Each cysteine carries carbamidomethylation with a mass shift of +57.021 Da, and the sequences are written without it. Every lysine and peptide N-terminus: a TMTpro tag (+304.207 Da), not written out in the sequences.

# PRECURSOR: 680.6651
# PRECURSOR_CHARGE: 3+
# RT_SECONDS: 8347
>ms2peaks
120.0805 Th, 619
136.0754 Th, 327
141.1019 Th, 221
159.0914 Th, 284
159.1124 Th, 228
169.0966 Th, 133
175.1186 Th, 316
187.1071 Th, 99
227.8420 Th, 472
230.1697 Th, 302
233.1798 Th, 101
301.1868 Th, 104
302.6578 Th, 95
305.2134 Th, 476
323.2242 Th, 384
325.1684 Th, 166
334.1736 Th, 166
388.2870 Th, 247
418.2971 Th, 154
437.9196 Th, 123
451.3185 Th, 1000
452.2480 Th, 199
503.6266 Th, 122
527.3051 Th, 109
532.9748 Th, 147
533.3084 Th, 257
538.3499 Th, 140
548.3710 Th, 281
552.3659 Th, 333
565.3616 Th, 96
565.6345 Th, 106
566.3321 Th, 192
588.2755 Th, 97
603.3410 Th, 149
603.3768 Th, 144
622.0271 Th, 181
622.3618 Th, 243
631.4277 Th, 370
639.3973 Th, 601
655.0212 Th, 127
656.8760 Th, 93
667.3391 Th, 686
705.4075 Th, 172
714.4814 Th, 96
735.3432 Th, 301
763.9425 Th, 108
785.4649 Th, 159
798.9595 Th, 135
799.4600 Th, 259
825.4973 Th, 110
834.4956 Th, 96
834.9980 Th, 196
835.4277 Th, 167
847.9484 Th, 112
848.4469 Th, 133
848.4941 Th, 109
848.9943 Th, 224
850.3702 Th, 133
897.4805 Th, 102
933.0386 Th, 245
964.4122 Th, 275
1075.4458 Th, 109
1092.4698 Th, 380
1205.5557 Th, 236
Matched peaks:
mz,ion
667.3391,b3
120.0805,immonium F
305.2134,whole tag
1092.4698,y8
136.0754,immonium Y
175.1186,y1
735.3432,y5
964.4122,y7
1205.5557,y9
452.2480,b1
835.4277,b5
603.3410,b3-CH4SO
850.3702,y6
1075.4458,y8-NH3
588.2755,y4
Candidates, best first:
  M(+15.99)TNPAIQNDFSYYR | 99%
Modified residues: oxidation on M1 | Formula: C84[13C]7H135N21[15N]2O28S | Calculated monoisotopic mass: 2038.9743 Da | Precursor error: -0.4 ppm | Share of listed intensity explained: 31% | Bonds covered: 9 of 13 | Protein's organism: Homo sapiens | Order not shown by the fragments: T2-N3, P4-A5, S11-Y13

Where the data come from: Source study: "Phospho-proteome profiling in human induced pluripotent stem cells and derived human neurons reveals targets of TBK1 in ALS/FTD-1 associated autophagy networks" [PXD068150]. Sample origin: Homo sapiens. Sample details: method: TMTpro 18-plex, Orbitrap HCD MS2. The digest was prepared with trypsin. Fragmentation was done with HCD.